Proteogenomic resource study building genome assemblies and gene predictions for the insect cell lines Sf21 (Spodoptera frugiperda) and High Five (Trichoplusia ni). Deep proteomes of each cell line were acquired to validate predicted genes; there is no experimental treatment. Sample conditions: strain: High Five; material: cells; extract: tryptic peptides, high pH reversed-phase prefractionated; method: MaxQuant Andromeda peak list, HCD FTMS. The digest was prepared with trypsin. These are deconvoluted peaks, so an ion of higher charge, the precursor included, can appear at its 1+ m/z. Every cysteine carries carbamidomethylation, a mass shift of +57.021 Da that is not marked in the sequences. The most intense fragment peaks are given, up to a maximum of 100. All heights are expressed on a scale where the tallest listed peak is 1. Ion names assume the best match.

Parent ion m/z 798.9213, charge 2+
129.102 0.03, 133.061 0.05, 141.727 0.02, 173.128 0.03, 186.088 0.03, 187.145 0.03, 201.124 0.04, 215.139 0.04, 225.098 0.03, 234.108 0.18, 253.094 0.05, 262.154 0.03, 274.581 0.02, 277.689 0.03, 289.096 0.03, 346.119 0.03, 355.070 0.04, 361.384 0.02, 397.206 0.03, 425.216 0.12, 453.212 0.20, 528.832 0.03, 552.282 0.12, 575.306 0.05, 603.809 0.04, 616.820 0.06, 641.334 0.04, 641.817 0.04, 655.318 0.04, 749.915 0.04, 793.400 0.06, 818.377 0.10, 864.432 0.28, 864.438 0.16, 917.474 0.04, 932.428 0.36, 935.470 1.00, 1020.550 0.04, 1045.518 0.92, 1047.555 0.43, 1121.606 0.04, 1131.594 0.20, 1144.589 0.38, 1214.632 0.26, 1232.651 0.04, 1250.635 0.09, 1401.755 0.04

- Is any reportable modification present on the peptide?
  No, there is none to report.

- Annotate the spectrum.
  133.061 (y1); 234.108 (y2); 793.400 (b7); 397.206 (b7^2); 864.432 (b8); 935.470 (b9); 575.306 (b11^2); 1250.635 (b12); 1131.594 (b11-18); 1232.651 (b12-18); 616.820 (b12-18^2)

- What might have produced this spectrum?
  EHRGDVVAALTTLTN
Certainty: near certain, 99%

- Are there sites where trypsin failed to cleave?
  1 missed: after R3.